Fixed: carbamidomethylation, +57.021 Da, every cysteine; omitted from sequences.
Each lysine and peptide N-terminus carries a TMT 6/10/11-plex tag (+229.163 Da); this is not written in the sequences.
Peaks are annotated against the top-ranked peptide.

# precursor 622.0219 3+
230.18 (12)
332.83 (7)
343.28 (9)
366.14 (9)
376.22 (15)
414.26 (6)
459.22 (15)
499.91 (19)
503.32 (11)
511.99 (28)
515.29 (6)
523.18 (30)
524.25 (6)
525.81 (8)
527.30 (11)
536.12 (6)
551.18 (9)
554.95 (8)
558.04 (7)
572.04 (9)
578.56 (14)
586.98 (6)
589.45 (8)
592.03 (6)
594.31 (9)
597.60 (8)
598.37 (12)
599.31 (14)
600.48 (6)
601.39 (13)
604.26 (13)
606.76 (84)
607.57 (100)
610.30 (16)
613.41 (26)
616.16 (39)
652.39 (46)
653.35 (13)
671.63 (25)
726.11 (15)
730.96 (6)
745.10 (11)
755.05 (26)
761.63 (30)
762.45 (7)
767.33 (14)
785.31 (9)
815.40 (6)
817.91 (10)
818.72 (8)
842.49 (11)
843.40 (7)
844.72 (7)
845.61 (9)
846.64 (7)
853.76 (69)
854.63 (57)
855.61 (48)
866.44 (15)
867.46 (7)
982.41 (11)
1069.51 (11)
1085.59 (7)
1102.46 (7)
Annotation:
343.28,b1
376.22,y1
414.26,b2
499.91,b7++
511.99,y6++
515.29,b3
523.18,y2
524.25,y2 M+1
606.76,b9++
616.16,parent-H2O+++
652.39,y3
653.35,y3 M+1
671.63,b10++
726.11,y10++
745.10,b11++
761.63,y11++
767.33,y4
842.49,b6
843.40,b6 M+1
866.44,y5
867.46,y5 M+1
Best hit: LATTPERVDEFK
Posterior probability: 0.99
PTMs: only the fixed ones
Monoisotopic mass: 1863.0508 Da
Intensity explained: 40%
Bond coverage: 9 of 11
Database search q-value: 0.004
Species: Rattus norvegicus
Neutral mass: 1863.044 Da
Order taken from the database: T4-E6

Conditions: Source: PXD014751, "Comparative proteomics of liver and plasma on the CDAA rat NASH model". The origin of the sample is Rattus norvegicus. The sample: strain: Han Wistar (RjHan:WI); time: 12 weeks on diet; diet: CDAA and CSAA animals mixed in one TMT plex. Enzyme used for proteolysis: trypsin. Acquisition details: instrument Orbitrap Fusion Lumos, fragmentation CID. Low-resolution MS/MS; allow 0.5 m/z on fragment masses.